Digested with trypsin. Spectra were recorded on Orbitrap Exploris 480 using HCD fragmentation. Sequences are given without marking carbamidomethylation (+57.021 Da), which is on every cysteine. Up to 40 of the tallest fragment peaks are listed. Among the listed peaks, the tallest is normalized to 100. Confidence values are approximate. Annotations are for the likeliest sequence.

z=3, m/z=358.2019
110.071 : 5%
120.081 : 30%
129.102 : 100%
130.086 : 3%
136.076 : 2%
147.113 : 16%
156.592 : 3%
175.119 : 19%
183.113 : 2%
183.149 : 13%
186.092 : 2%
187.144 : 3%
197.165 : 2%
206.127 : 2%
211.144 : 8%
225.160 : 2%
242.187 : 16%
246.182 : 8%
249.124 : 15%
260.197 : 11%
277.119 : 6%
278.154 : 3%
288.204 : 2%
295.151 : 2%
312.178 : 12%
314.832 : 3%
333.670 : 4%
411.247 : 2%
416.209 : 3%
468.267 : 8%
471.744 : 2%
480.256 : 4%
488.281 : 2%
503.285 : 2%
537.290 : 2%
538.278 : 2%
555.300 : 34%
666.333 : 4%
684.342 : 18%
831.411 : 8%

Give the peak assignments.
{"175.119": "y1", "312.178": "y2", "156.592": "y2++", "411.247": "y3", "206.127": "y3++", "468.267": "y4", "555.300": "y5", "278.154": "y5++", "684.342": "y6", "831.411": "y7", "416.209": "y7++", "480.256": "y8++", "242.187": "b2", "295.151": "y2-NH3", "537.290": "y5-H2O", "538.278": "y5-NH3", "666.333": "y6-H2O", "333.670": "y6-H2O++", "471.744": "y8-NH3++", "225.160": "b2-NH3", "249.124": "int(FE-CO)", "277.119": "int(FE)", "110.071": "immonium H", "120.081": "immonium F"}

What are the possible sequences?
LKFESGVHR
Estimated probability: 0.99

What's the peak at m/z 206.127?
Assignment for m/z 206.127: y3++, i.e. the last 3 residues (VHR), charge 2+.

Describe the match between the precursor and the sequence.
The calculated value is m/z 358.2015, and the resulting error is +1.2 ppm.

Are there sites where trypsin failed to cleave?
Yes: after K2 (1 in all).